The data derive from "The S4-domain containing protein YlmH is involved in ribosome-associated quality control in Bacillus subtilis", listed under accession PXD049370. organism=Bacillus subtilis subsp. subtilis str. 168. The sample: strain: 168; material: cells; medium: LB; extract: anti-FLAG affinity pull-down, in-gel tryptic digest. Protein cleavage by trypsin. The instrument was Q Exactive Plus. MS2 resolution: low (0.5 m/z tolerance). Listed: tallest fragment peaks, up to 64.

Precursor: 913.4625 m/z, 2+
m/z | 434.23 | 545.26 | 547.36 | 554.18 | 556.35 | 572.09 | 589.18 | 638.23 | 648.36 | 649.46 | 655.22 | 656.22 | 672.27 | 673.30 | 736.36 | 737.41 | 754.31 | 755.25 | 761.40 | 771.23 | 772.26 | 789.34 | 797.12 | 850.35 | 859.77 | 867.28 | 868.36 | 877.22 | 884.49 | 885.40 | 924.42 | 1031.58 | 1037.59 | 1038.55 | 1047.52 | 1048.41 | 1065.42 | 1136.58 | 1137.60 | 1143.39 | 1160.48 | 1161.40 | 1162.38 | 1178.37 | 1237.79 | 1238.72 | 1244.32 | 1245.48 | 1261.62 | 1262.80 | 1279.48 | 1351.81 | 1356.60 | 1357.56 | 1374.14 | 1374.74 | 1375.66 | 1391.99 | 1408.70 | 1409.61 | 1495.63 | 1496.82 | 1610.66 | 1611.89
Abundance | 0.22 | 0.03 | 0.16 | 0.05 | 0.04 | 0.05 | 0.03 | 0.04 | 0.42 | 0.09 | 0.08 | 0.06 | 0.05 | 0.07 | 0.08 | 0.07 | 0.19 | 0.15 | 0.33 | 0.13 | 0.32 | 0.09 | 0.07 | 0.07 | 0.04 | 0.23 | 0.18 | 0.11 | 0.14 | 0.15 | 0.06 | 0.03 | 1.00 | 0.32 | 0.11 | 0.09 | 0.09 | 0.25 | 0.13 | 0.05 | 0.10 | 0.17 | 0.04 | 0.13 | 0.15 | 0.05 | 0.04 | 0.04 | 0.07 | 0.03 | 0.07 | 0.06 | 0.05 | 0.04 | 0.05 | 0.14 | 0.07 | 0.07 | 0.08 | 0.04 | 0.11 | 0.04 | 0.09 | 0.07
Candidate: TNDSGNTVIYLTITEGK
Match confidence: 99%
Theoretical neutral mass: 1824.9105 Da; Precursor error: -0.0 ppm; Share of listed intensity explained: 66%; Cleavages seen: 10 of 16; Protein: Uncharacterized RNA pseudouridine synthase YtzG (ytzG, O32068); Protein positions: 170-186; Stretches of unproven order: T1-S4, T14-K17
Ion assignments: 434.23 y4; 547.36 y5; 572.09 b6-NH3; 589.18 b6; 648.36 y6; 649.46 y6 iso1; 672.27 b7-H2O; 673.30 b7-NH3; 761.40 y7; 771.23 b8-H2O; 772.26 b8-NH3; 789.34 b8; 884.49 b9-H2O; 885.40 b9-NH3; 924.42 y8; 1037.59 y9; 1038.55 y9 iso1; 1047.52 b10-H2O; 1048.41 b10-H2O iso1; 1065.42 b10; 1136.58 y10; 1137.60 y10 iso1; 1160.48 b11-H2O; 1237.79 y11; 1238.72 y11 iso1; 1261.62 b12-H2O; 1262.80 b12-H2O iso1; 1279.48 b12; 1351.81 y12; 1374.74 b13-H2O; 1408.70 y13; 1409.61 y13 iso1